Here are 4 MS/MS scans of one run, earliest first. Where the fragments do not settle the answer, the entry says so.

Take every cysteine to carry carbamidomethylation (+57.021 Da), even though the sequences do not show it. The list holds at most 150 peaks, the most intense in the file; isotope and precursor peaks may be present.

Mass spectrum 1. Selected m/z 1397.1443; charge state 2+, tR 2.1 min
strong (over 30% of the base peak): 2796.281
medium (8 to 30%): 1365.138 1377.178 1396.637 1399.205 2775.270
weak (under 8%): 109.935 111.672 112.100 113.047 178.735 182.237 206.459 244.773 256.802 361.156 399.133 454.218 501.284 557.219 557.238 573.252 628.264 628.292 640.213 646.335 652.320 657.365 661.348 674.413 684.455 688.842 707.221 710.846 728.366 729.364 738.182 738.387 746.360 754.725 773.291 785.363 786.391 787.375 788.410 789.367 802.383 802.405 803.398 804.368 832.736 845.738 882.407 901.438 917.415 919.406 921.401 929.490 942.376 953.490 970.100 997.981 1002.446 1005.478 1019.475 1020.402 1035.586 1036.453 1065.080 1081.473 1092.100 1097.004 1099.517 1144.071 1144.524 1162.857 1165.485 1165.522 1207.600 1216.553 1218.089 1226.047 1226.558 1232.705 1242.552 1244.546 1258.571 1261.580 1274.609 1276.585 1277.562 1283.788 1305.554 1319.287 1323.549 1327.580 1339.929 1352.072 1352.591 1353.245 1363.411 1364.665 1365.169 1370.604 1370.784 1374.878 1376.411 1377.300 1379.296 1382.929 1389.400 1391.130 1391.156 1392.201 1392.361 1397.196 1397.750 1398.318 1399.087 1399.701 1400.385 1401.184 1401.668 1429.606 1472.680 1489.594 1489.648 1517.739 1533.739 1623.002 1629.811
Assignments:
ion	m/z
y4	501.284
y7 +GPM	786.391
y8 +D	901.438
y11 +AAT	1144.524
y15	1629.811
b3 +NM(+15.99)V	361.156
b13	1277.562
b15-NH3	1472.680
p-CH4SO²⁺	1365.138
Peptide candidates: {"NM(+15.99)VTGAAQ(+0.98)MDGAILVCAATDGPMPQTR": 0.15, "N(+0.98)M(+15.99)VTGAAQMDGAILVCAATDGPMPQTR": 0.10}

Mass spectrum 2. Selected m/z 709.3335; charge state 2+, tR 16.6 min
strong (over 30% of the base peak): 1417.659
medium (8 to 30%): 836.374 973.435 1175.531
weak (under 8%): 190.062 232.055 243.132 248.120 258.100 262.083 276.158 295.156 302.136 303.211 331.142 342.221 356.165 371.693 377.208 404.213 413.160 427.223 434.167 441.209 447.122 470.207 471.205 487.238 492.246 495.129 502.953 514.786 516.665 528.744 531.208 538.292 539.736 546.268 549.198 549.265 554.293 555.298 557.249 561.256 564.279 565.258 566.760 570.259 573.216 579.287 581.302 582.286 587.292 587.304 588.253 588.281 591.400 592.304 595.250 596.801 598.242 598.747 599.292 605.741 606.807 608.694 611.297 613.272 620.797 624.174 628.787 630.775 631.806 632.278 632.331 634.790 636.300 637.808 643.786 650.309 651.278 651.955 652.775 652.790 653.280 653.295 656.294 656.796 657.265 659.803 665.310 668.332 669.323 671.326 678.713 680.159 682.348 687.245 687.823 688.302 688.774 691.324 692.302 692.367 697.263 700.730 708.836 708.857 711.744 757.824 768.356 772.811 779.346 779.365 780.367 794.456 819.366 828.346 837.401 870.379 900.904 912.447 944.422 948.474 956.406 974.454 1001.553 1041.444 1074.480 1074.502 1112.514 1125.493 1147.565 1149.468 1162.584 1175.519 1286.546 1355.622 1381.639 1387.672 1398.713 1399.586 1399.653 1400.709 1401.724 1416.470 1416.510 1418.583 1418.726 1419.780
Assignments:
ion	m/z
y3 +TTR	377.208
y4 +D	492.246
y5 +G	549.265
y6 +T	650.309
y7 +Q(+0.98)	779.346
y8 +G	836.374
y9 +H	973.435
y10 +T	1074.480
y11 +T	1175.531
y12²⁺ +E	652.790
b2 +LE	243.132
b5 +TTH	582.286
b7 +GQ(+0.98)	768.356
b10 +TGD	1041.444
y9-NH3	956.406
y10-H2O²⁺	528.744
y12-H2O	1286.546
y12-H2O²⁺	643.786
b4-H2O	427.223
b5-H2O	564.279
b12-H2O²⁺	613.272
a5	554.293
p	1417.659
y12²⁺ isotope	653.295
Peptide candidates: {"LETTHGQ(+0.98)TGDTTR": 0.99}

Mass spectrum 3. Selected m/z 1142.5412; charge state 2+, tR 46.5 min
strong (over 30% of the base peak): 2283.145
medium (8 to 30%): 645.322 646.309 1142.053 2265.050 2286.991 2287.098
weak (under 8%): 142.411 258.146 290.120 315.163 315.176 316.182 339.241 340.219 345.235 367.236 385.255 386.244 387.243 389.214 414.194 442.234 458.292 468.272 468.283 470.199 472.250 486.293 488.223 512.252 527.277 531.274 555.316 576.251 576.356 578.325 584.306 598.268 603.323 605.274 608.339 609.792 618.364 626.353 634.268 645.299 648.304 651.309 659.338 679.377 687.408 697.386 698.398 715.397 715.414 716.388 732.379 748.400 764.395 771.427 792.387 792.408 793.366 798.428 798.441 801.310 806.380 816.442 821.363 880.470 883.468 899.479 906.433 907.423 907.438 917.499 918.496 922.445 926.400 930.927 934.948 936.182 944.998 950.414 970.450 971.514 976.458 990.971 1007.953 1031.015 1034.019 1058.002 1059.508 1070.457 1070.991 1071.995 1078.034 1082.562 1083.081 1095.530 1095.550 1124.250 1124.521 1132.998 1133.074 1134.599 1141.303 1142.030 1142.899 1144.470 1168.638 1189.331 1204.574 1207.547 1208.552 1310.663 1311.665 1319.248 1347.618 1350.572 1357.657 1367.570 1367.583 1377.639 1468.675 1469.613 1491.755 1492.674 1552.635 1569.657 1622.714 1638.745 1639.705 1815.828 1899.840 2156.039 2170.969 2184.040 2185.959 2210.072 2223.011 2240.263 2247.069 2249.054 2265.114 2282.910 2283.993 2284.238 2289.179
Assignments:
ion	m/z
y6	646.309
y7 +F	793.366
y8 +N	907.423
y10 +NW	1207.547
y11 +C	1367.570
y13 +TT	1569.657
y17	1899.840
y17²⁺	950.414
b5	486.293
b8 +SAA	715.397
b9 +T	816.442
b10 +T	917.499
b13 +CNW	1377.639
b15 +NF	1638.745
y3-H2O	315.163
y13-NH3	1552.635
y14-H2O	1622.714
b4-H2O	367.236
b5-H2O	468.283
b6-H2O	555.316
b7-H2O	626.353
b8-H2O	697.386
b9-H2O	798.428
b10-H2O	899.479
b11-H2O	1059.508
b10 isotope	918.496
y10 isotope	1208.552
Peptide candidates: {"GITITSAATTCNWNFPTDQ(+0.98)GK": 0.45, "GITITSAATTCNWNFPTDQGK picked at isotope +1": 0.30, "GITITSAATTCN(+0.98)WNFPTDQGK": 0.05}

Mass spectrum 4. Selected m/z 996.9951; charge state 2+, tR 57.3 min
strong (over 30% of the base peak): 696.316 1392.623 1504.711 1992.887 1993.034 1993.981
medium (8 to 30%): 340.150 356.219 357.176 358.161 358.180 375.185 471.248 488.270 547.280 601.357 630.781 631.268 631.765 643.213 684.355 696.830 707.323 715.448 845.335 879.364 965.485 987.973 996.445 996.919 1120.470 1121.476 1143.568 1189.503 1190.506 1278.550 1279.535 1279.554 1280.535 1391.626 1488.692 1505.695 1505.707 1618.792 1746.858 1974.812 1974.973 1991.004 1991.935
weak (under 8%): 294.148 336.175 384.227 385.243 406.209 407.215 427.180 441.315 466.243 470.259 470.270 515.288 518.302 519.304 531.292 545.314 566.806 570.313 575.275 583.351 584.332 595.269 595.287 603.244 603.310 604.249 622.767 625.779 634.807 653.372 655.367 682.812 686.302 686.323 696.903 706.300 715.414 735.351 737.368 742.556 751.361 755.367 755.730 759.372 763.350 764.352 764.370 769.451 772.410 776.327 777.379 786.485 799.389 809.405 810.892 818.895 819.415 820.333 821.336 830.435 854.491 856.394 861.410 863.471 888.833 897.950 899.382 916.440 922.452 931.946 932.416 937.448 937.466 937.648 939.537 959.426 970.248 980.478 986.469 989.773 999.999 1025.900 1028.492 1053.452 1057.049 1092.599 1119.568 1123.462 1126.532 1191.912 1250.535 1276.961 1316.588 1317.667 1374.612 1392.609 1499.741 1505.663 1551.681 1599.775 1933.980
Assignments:
ion	m/z
y3 +ENI	375.185
y4 +I	488.270
y5 +I	601.357
b6	547.280
b7 +C	707.323
b9 +N(+0.98)G	879.364
b13	1121.476
b15 +SA	1279.535
b16 +I	1392.623
b17 +I	1505.695
b18 +I	1618.792
y3-H2O	357.176
y3-NH3	358.161
y4-H2O	470.259
y4-NH3	471.248
y5-H2O	583.351
y5-NH3	584.332
y8-H2O	854.491
b16-H2O	1374.612
b17-NH3	1488.692
p-H2O²⁺	987.973
int IIE	356.219
int SAII	385.243
b15 isotope	1280.535
Peptide candidates: {"YGAAAICN(+0.98)GGGGASAIIIENI": 0.75, "YGAAAICNGGGGASAIIIENI picked at isotope +1": 0.10}

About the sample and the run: The sample analysed here came from Chryseobacterium nematophagum. Sample details: material: culture supernatant (secreted proteins); time: overnight culture; extract: TCA precipitation. The protein sample was treated with trypsin for digestion. The peptides were measured on timsTOF HT.